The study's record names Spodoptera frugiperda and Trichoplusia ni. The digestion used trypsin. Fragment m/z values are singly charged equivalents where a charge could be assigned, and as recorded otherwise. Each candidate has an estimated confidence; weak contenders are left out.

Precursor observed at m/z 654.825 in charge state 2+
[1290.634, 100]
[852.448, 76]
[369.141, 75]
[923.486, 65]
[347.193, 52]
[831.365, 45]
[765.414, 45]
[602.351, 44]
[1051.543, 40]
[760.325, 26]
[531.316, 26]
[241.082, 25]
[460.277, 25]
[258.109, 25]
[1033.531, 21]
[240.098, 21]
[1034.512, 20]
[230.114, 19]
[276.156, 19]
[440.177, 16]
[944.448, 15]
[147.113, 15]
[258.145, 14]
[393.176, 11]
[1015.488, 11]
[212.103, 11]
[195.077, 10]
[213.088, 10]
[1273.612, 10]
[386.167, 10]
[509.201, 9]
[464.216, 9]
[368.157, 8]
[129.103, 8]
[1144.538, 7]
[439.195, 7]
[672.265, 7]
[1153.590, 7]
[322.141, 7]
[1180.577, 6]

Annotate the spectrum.
y8 852.448
b3-17 369.141
y9 923.486
y3 347.193
b8-18 831.365
y7 765.414
y6 602.351
y10 1051.543
b7-18 760.325
y5 531.316
b2-17 241.082
y4 460.277
b2 258.109
y10-18 1033.531
b2-18 240.098
y10-17 1034.512
a2 230.114
y2 276.156
b4-17 440.177
b9-18 944.448
y1 147.113
y2-18 258.145
ASYA internal 393.176
b10-18 1015.488
b3 386.167
b3-18 368.157
y1-18 129.103
b11-18 1144.538
b4-18 439.195
ASY internal 322.141
y11 1180.577

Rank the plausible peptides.
QEQASYAAIAEK
How sure: 99%
Alternative assignments: none

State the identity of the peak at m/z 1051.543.
The peak at m/z 1051.543 is y10: the last 10 residues (QASYAAIAEK), charge 1+.

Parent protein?
Claspin-like (LOC113498472, A0A7E5W171, Trichoplusia ni), residues 1549 to 1560.